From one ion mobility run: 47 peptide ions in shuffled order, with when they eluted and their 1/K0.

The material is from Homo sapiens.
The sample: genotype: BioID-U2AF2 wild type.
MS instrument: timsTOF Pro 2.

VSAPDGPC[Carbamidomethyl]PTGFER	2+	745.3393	49.9	1.021
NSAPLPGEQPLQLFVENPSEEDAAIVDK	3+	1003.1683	92.3	1.045
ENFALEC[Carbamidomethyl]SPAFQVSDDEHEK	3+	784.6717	65.5	0.954
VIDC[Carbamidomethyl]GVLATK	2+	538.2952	47.4	0.905
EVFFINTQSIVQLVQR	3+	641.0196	100.2	0.911
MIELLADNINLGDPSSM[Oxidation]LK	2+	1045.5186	89.5	1.206
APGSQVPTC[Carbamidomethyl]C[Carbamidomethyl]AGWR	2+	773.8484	46.9	1.026
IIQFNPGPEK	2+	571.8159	51.4	0.915
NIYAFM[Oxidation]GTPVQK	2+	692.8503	56.5	1.002
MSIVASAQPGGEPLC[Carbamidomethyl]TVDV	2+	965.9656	83.2	1.147
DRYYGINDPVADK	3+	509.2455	51.7	0.784
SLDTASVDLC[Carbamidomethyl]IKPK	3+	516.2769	58.1	0.882
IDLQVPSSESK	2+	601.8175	52.3	0.941
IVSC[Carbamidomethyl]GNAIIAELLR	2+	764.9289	90.3	1.048
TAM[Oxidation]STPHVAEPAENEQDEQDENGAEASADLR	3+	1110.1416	48.5	1.074
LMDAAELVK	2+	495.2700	58.7	0.872
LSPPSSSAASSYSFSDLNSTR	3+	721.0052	64.4	1.014
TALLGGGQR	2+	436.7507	41.3	0.811
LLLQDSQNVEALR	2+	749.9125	64.4	1.053
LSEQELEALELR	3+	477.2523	72.6	0.803
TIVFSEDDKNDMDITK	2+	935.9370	58.3	1.180
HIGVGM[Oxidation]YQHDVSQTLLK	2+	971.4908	55.2	1.279
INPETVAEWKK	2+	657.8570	48.0	0.997
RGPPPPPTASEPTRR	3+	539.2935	25.8	0.883
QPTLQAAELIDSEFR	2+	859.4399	82.9	1.089
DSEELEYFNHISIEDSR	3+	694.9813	73.6	0.903
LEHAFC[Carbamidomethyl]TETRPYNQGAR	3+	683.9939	34.9	0.949
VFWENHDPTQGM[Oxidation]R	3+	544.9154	46.1	0.818
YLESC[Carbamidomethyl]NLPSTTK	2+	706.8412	45.5	0.993
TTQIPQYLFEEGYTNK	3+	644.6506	74.5	0.908
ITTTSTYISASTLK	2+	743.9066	57.2	1.107
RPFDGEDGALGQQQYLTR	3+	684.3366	57.2	0.901
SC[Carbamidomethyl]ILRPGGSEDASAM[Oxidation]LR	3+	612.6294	46.5	0.898
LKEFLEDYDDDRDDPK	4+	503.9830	51.8	0.871
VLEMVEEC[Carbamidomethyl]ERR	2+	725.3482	43.5	1.026
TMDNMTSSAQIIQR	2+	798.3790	55.2	1.063
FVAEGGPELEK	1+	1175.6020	46.3	1.422
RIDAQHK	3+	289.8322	80.8	0.670
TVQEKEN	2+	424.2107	9.2	0.776
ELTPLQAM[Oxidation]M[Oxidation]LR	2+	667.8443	57.1	0.993
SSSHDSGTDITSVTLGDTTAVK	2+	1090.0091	57.5	1.218
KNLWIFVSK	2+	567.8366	63.4	0.914
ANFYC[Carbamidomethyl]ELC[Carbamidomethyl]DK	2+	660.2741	55.3	0.978
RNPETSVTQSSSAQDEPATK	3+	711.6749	27.7	0.895
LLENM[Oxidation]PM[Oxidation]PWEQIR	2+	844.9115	67.7	1.084
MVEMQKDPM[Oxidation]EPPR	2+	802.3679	34.4	1.053
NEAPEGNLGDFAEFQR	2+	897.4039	69.1	1.111